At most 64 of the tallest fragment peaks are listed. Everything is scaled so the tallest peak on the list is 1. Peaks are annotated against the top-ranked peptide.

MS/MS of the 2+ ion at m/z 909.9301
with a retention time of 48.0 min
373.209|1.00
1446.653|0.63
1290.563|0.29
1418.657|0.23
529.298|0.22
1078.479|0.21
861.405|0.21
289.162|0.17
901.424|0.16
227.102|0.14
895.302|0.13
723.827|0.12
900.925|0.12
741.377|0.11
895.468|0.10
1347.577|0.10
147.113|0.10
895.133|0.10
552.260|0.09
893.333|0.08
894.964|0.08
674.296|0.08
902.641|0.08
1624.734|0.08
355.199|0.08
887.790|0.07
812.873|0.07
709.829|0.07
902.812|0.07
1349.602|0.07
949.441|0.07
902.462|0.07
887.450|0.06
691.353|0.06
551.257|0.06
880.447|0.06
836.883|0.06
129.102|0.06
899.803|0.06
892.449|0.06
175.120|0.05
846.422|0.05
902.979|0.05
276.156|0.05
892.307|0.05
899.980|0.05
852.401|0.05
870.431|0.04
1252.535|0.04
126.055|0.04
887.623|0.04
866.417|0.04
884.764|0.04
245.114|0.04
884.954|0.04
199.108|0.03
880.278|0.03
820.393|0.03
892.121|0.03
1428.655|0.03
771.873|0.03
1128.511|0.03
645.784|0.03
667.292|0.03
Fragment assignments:
m/z 147.113: y1
m/z 276.156: y2
m/z 373.209: y3
m/z 529.298: y5
m/z 741.377: y7
m/z 870.431: y8
m/z 1128.511: y10
m/z 1624.734: y14
m/z 812.873: y14++
m/z 861.405: y15++
m/z 691.353: b6
m/z 820.393: b7
m/z 949.441: b8
m/z 1078.479: b9
m/z 1290.563: b11
m/z 645.784: b11++
m/z 1347.577: b12
m/z 674.296: b12++
m/z 1446.653: b13
m/z 723.827: b13++
m/z 836.883: b15++
m/z 129.102: y1-H2O
m/z 355.199: y3-H2O
m/z 852.401: y8-H2O
m/z 1428.655: b13-H2O
m/z 1418.657: a13
m/z 900.925: parent-H2O++
m/z 901.424: parent-NH3++
m/z 199.108: int EP-CO
m/z 227.102: int EP
Suggested sequence: PPPQRDEEEPDGVPEK
Certainty: 0.99
PTMs: none; Calculated monoisotopic mass: 1817.8432 Da; Precursor mass error: +1.4 ppm; Explained intensity: 68%; Species: Homo sapiens; Specificity: one end was not made by the enzyme

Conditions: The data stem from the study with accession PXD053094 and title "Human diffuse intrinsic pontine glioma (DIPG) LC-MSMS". The biological source of the sample is Homo sapiens. Sample conditions: material: anti-Flag immunoprecipitate from whole-cell lysate; extract: Flag affinity pull-down, SDS-PAGE gel bands. Digestion protease: trypsin. MS instrument: Q Exactive HF | fragmentation: HCD.